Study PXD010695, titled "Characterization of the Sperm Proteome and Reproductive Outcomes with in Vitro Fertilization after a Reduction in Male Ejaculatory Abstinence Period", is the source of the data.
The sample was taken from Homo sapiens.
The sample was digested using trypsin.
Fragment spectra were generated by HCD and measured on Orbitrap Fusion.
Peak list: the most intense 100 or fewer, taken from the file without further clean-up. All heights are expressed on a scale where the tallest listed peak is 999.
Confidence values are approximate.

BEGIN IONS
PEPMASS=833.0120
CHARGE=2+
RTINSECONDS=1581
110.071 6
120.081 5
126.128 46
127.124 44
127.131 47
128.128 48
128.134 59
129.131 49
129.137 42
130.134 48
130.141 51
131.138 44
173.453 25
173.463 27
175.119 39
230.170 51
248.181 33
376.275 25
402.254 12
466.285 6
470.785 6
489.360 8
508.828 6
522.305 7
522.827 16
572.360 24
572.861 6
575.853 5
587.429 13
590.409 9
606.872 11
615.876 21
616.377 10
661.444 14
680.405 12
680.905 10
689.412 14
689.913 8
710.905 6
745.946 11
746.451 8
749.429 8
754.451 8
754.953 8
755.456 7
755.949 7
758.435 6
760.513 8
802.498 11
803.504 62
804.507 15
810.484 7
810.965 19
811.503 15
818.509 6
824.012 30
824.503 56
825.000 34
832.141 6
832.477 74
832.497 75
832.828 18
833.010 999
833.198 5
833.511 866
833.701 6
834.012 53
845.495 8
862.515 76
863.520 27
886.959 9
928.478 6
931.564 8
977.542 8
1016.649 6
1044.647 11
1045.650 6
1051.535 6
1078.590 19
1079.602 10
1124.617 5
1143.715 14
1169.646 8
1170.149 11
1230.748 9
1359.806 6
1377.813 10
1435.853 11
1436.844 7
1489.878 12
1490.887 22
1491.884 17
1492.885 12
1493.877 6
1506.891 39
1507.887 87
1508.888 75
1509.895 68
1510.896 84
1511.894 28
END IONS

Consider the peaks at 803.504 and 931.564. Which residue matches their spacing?
Taking the difference yields 128.060, in agreement with glutamine (Q), residue mass 128.059.

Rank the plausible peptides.
(tmt)-K(tmt)TDQLVSFLR [very strong]

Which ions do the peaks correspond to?
120.081 is imm F; 126.128 is tag reporter; 127.124 is tag reporter; 127.131 is tag reporter; 128.128 is tag reporter; 128.134 is tag reporter; 129.131 is tag reporter; 129.137 is tag reporter; 130.134 is tag reporter; 130.141 is tag reporter; 131.138 is tag reporter; 175.119 is y1; 230.170 is intact tag; 522.305 is y4; 522.827 is b5^2; 572.360 is b6^2; 572.861 is b6^2 M+1; 587.429 is b1; 606.872 is b7-H2O^2; 615.876 is b7^2; 616.377 is b7^2 M+1; 680.405 is b8-H2O^2; 680.905 is b8-H2O^2 M+1; 689.412 is b8^2; 689.913 is b8^2 M+1; 803.504 is b3; 804.507 is b3 M+1; 824.012 is prec-H2O^2; 824.503 is prec-NH3^2; 825.000 is prec-NH3^2 M+1; 833.010 is prec^2; 833.511 is prec^2 M+1; 834.012 is prec^2 M+2; 845.495 is y7-NH3; 862.515 is y7; 863.520 is y7 M+1; 931.564 is b4; 977.542 is y8; 1016.649 is a5; 1044.647 is b5; 1045.650 is b5 M+1; 1078.590 is y9; 1079.602 is y9 M+1; 1143.715 is b6; 1230.748 is b7; 1359.806 is b8-H2O; 1377.813 is b8; 1490.887 is b9; 1491.884 is b9 M+1; 1492.885 is b9 M+2; 1493.877 is b9 M+3